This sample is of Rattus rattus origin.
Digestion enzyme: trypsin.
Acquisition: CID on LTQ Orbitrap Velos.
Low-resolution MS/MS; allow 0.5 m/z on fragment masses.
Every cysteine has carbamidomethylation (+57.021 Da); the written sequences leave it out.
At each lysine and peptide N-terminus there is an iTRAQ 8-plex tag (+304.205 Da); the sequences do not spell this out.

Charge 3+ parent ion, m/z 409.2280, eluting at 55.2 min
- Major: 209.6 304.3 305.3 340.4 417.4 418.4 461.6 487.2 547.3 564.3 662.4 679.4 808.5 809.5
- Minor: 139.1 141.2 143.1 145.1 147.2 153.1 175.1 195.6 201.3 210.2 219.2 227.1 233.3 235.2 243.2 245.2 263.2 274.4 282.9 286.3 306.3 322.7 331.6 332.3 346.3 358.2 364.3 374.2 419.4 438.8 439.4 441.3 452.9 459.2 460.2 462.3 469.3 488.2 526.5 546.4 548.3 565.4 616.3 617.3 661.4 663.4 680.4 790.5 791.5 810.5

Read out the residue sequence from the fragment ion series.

The precursor m/z of 409.2280 at charge 3+ translates to a neutral mass of 1224.662 Da.

The y series is read from the C-terminus and starts from water plus a proton (19.018):
y1 175.1: +156.1 = R
y2 304.3: +129.2 = E
y3 417.4: +113.1 = L/I
y4 564.3: +146.9 = F
y5 679.4: +115.1 = D
y6 808.5: +129.1 = E
MH+ exceeds the last y ion by 417.2, corresponding to L/I with the terminal +304.21

b ladder, read from the N-terminal end, beginning with a proton (1.007):
b1 418.4: +417.4 = L/I with the terminal +304.21
b3 662.4: +244.0 = a gap that fits D + E, or F + P, or L/I + M, or M(+15.99) + P (order open)
b4 809.5: +147.1 = F
Subtracting water and the last b ion from MH+: 398.2 = an unread stretch

IEDFLER matches; calculated mass 1224.666 Da. The masses do not tell L from I, so that choice is not read from the ladders.

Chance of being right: 99%
Peak identities:
- 418.4: b_1
- 417.4: y_3
- 304.3: y_2
- 662.4: b_3
- 679.4: y_5
- 547.3: b_2 or y_4-NH3
- 340.4: y_5++
- 808.5: y_6
- 809.5: b_4
- 564.3: y_4
- 461.6: b_5++
- 282.9: y_4++
- 175.1: y_1
- 419.4: b_1 iso1
- 680.4: y_5 iso1
- 790.5: y_6-H2O
- 663.4: b_3 iso1
- 565.4: y_4 iso1
- 452.9: b_5-H2O++
- 286.3: y_2-H2O
- 661.4: y_5-H2O
- 810.5: b_4 iso1